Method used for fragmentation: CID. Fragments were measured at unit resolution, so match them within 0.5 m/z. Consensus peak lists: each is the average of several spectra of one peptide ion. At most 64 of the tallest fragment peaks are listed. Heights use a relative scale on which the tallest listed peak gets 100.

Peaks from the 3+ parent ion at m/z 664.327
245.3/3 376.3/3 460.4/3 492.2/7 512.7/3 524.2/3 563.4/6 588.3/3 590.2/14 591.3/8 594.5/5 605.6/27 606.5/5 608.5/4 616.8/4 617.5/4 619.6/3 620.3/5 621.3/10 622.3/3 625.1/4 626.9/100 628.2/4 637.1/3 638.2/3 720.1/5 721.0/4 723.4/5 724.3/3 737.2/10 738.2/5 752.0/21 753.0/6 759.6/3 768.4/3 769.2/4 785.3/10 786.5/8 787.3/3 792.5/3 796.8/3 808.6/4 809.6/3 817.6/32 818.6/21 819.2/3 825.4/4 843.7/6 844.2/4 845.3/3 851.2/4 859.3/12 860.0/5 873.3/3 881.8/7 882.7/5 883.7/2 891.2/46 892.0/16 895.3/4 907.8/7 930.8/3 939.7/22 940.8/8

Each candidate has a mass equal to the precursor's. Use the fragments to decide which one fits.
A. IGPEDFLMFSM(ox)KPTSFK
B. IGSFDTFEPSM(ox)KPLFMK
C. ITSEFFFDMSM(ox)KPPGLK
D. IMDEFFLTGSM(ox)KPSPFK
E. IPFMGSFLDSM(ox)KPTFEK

It is E, IPFMGSFLDSM(ox)KPTFEK.

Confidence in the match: near certain, 99%
Fragment ions: 524.2 -> y4 | 621.3 -> y5 | 622.3 -> y5 iso1 | 626.9 -> y16³⁺ | 723.4 -> y12²⁺ | 752.0 -> y13²⁺ | 785.3 -> b14²⁺ | 817.6 -> y14²⁺ | 891.2 -> y15²⁺ | 939.7 -> y16²⁺